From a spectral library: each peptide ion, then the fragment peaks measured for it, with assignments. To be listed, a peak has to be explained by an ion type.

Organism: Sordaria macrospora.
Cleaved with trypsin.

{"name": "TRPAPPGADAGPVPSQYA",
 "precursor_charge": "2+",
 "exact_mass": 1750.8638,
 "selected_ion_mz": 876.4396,
 "mz": [136.075, 157.097, 185.092, 216.098, 241.130, 253.118, 258.155, 295.140, 313.150, 363.165, 364.151, 379.160, 381.176, 398.253, 426.244, 468.211, 476.213, 496.253, 523.296, 544.777, 547.255, 548.233, 565.261, 594.309, 741.380, 748.411, 750.388, 831.917, 863.438, 934.472, 991.495, 1088.553, 1159.615, 1169.598, 1187.621, 1326.636, 1353.682, 1371.691, 1494.718, 1499.785],
 "I": [3, 1, 2, 2, 5, 4, 3, 12, 16, 4, 2, 2, 2, 1, 7, 1, 11, 1, 1, 3, 2, 3, 39, 4, 1, 1, 2, 2, 11, 5, 10, 2, 56, 2, 100, 6, 2, 4, 1, 4],
 "annotation": ["Y immonium", "internal PS-CO", "internal PS", "internal SQ", "b2-NH3", "y2", "b2", "internal PSQ-H2O", "internal PSQ", "y3-H2O", "y3-NH3", "internal SQY", "y3", "a4", "b4", "y4", "internal PSQY", "b11 2+", "b5", "b12 2+", "y5-H2O", "y5-NH3", "y5", "b13 2+", "b16-H2O 2+", "b8", "b16 2+", "b17 2+", "b9", "b10", "b11", "b12", "a13", "b13-H2O", "b13", "y14", "b15-H2O", "b15", "y16", "b16"]}
Confidence in the match: very strong

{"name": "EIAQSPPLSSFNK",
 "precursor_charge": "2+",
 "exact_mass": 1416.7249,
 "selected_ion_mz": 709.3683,
 "mz": [101.070, 102.055, 120.081, 129.102, 130.086, 147.113, 185.092, 198.087, 200.103, 215.139, 216.098, 225.123, 243.133, 261.156, 269.124, 287.134, 296.161, 308.197, 313.187, 314.171, 395.229, 408.222, 424.219, 445.243, 495.255, 511.253, 582.287, 695.367, 792.425, 871.464, 872.444, 889.476, 958.492, 976.509, 1086.550, 1087.543, 1140.561, 1175.597],
 "I": [5, 2, 4, 10, 2, 6, 2, 4, 19, 37, 5, 6, 14, 4, 3, 7, 10, 3, 5, 4, 4, 2, 3, 7, 8, 5, 12, 3, 20, 6, 3, 100, 4, 46, 2, 9, 3, 14],
 "annotation": ["Q immonium", "a1", "F immonium", "y1-H2O", "y1-NH3", "y1", "internal SP", "internal QS-H2O", "internal AQ", "a2", "internal QS", "b2-H2O", "b2", "y2", "internal AQS-H2O", "internal AQS", "b3-H2O", "internal PPL", "internal IAQ", "b3", "internal SPPL", "y3", "b4-H2O", "y8 2+", "y4", "b5-H2O", "y5", "y6", "y7", "y8-H2O", "y8-NH3", "y8", "y9-H2O", "y9", "y10-H2O", "y10-NH3", "b11-NH3", "y11"]}
Confidence in the match: very strong